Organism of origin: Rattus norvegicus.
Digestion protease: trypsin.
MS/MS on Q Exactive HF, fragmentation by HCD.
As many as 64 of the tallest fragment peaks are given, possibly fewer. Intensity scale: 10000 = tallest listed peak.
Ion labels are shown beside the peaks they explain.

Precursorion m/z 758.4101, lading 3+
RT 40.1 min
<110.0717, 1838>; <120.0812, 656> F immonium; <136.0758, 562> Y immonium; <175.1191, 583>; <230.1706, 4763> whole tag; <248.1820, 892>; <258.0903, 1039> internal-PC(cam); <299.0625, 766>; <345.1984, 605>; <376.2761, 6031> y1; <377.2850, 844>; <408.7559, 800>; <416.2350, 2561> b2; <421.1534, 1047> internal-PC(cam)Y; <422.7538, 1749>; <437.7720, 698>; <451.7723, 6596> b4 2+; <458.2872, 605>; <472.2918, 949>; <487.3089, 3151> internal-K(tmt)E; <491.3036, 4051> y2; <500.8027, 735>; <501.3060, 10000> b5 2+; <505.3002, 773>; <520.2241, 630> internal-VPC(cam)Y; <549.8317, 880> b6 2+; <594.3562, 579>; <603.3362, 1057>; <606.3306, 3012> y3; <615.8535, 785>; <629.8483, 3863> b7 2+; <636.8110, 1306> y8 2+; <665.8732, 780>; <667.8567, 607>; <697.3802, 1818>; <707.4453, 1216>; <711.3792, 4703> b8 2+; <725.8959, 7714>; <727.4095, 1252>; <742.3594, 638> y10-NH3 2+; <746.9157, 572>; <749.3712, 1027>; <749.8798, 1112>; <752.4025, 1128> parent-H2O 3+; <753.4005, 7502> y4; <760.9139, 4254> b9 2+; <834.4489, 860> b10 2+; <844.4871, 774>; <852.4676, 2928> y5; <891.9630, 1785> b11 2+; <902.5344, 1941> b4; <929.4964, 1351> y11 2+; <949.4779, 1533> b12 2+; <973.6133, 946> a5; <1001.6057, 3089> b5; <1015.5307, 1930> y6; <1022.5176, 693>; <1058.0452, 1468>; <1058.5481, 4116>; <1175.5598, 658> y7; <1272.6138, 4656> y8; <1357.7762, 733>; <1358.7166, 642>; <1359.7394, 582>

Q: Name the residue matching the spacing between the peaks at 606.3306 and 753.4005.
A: The step is 147.0699; phenylalanine (F) has residue mass 147.0684 and matches it.

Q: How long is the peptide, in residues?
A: Peptide length = 13 residues.

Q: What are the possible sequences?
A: (tmt)-ADK(tmt)EVPC(cam)YVFDDK(tmt) (near certain)

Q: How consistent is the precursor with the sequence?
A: The mass error is +2.9 ppm, as the calculated m/z is 758.4079.

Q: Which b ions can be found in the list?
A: b2, b4, b5, b6, b7, b8, b9, b10, b11 and b12.

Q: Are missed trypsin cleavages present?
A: 1, on the C-terminal side of K3.

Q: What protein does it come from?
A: Cation-independent mannose-6-phosphate receptor (Igf2r, G3V824), residues 161 to 173.